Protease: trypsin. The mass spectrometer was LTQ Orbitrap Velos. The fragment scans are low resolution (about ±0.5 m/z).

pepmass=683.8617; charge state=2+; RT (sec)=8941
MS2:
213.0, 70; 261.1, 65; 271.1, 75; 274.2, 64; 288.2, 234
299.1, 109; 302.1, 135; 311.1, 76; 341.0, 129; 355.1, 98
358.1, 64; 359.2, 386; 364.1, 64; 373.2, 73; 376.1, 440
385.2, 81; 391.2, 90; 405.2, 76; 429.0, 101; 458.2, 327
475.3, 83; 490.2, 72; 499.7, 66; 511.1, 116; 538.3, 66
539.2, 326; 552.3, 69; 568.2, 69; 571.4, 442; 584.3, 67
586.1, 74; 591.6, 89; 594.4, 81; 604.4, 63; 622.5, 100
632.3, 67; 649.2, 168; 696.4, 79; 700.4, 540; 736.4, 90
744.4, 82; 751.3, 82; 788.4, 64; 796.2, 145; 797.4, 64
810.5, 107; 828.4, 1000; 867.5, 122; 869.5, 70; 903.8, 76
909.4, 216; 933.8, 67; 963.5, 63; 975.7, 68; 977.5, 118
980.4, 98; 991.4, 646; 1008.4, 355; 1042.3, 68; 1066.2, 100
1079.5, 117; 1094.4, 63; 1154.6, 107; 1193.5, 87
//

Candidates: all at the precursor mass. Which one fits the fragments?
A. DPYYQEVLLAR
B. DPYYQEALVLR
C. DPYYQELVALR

Answer: C

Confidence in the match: 99%
Fragment ions: 288.2 = y2, 359.2 = y3, 458.2 = y4, 571.4 = y5, 700.4 = y6, 828.4 = y7, 991.4 = y8, 1154.6 = y9, 213.0 = b2, 376.1 = b3, 539.2 = b4, 796.2 = b6, 909.4 = b7, 1008.4 = b8, 1079.5 = b9, 271.1 = y2-NH3, 358.1 = b3-H2O, 649.2 = b5-H2O, 511.1 = a4, 980.4 = a8